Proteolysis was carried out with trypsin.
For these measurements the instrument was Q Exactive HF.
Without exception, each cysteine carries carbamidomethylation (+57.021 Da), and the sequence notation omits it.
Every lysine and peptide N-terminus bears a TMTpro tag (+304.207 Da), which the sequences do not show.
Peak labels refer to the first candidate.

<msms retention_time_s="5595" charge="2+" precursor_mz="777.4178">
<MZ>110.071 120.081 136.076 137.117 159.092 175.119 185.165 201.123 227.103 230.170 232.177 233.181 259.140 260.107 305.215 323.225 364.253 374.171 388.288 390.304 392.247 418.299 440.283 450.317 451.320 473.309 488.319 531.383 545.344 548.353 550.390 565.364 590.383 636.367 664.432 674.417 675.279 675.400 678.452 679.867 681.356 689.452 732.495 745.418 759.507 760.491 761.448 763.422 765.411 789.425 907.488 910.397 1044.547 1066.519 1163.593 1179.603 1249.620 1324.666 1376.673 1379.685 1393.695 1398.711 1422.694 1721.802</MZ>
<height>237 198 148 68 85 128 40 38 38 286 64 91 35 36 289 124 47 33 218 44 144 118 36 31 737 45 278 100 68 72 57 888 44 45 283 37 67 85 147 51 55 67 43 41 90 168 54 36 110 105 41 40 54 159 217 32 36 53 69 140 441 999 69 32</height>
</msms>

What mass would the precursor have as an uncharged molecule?
1552.821 Da, calculated as (m/z − 1.00728) × 2.

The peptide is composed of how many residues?
The peptide has 10 residues.

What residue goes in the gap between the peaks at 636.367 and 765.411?
gap=129.044; residue=glutamate (E); residue mass=129.043

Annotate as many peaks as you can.
305.22 whole tag, 488.32 y4, 120.08 imm. F, 1066.52 b6, 392.25 b1, 175.12 y1, 765.41 b4, 789.43 y6, 159.09 imm. W, 364.25 a1, 636.37 b3, 259.14 y2-NH3, 1179.60 b7

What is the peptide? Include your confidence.
SPFEWDIVTR (0.99)

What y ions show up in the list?
y1, y4 and y6.

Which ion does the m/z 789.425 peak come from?
What appears at m/z 789.425 is y6, namely the last 6 residues (WDIVTR), charge 1+.

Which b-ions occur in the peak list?
b1, b3, b4, b6 and b7.